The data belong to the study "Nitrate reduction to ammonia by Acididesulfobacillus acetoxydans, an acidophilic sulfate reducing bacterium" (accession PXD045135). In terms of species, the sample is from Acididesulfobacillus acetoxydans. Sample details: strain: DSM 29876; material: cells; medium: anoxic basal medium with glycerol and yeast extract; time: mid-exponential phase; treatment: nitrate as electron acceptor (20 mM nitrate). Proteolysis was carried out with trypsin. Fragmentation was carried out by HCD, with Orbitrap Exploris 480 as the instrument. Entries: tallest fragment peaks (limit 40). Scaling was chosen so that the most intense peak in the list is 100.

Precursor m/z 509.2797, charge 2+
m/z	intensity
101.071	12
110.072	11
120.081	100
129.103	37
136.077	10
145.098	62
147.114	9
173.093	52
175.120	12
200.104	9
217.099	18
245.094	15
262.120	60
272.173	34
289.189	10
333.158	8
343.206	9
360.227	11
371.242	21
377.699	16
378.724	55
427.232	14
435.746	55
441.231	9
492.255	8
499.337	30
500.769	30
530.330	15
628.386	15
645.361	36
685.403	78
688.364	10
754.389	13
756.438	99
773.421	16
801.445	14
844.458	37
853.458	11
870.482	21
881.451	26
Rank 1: FNAGEKVPR [99%]
PTMs: none
Precursor error: +4.4 ppm
Matched intensity: 60%
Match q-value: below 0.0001
Source protein: Elongation factor P (efp, A0A8S0WZS4)
Protein positions: 54-62
Measured neutral mass: 1016.545 Da
Explained peaks:
120.081,imm. F
175.120,y(1)
245.094,b(2)-NH3
262.120,b(2)
272.173,y(2)
333.158,b(3)
343.206,y(6)^2+
371.242,y(3)
378.724,y(7)^2+
427.232,y(8)-NH3^2+
435.746,y(8)^2+
499.337,y(4)
500.769,parent-NH3^2+
628.386,y(5)
685.403,y(6)
756.438,y(7)
853.458,y(8)-NH3
870.482,y(8)
Likely also present: TAAQDGLAAAK, charge 2, m/z 508.77; its peaks: y(1) 147.114, b(2) 173.093, y(3) 289.189, y(4) 360.227, y(6) 530.330, y(7) 645.361, y(8) 773.421, y(9) 844.458